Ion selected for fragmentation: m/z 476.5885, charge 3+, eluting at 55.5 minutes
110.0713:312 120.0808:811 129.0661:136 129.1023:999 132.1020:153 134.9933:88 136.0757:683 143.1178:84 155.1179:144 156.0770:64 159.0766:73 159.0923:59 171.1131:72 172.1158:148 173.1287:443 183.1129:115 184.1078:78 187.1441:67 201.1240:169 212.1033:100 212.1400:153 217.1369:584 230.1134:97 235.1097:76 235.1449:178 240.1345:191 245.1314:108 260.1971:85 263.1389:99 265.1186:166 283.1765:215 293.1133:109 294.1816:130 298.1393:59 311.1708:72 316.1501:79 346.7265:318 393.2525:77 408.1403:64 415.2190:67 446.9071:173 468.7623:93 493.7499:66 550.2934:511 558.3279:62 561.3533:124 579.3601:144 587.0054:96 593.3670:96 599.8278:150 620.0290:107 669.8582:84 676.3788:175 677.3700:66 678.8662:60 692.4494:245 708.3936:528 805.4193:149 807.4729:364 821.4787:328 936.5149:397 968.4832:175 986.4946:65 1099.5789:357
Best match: AGTVYEDLRYKL [99%]
Modifications: none
Theoretical neutral mass: 1426.7456 Da
Intensity explained: 34%
Species: Homo sapiens
Measured neutral mass: 1426.744 Da
Annotation:
110.0713 312 ?
120.0808 811 ?
129.0661 136 b2
129.1023 999 ?
132.1020 153 y1
134.9933 88 ?
136.0757 683 Imm-Y
143.1178 84 ?
155.1179 144 ?
156.0770 64 ?
159.0766 73 ?
159.0923 59 ?
171.1131 72 ?
172.1158 148 ?
173.1287 443 ?
183.1129 115 ?
184.1078 78 ?
187.1441 67 ?
201.1240 169 ?
212.1033 100 b3-H2O
212.1400 153 ?
217.1369 584 ?
230.1134 97 b3
235.1097 76 ?
235.1449 178 ?
240.1345 191 ?
245.1314 108 ?
260.1971 85 y2
263.1389 99 ?
265.1186 166 ?
283.1765 215 ?
293.1133 109 ?
294.1816 130 ?
298.1393 59 ?
311.1708 72 b4-H2O
316.1501 79 ?
346.7265 318 y5 2+
393.2525 77 ?
408.1403 64 int. YED
415.2190 67 ?
446.9071 173 ?
468.7623 93 y7 2+
493.7499 66 ?
550.2934 511 y8 2+
558.3279 62 ?
561.3533 124 y4-H2O
579.3601 144 y4
587.0054 96 ?
593.3670 96 ?
599.8278 150 y9 2+
620.0290 107 ?
669.8582 84 y11-H2O 2+
676.3788 175 ?
677.3700 66 ?
678.8662 60 y11 2+
692.4494 245 y5
708.3936 528 ?
805.4193 149 ?
807.4729 364 y6
821.4787 328 ?
936.5149 397 y7
968.4832 175 ?
986.4946 65 ?
1099.5789 357 y8
Likely interfering peptide: MLDTVVFK [z=2] - b2 = 245.1314; y2 = 294.1816; y3 = 393.2525; y5 = 593.3670; y6 = 708.3936; y7 = 821.4787

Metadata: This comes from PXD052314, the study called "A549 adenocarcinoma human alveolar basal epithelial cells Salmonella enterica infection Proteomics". Species listed for the study: Escherichia coli and Homo sapiens. Recorded for this sample: strain: A549; material: cells. Was there a digestion step? No, the peptides were measured without protease treatment. The measurements used Orbitrap Exploris 480 as the mass spectrometer and HCD for fragmentation.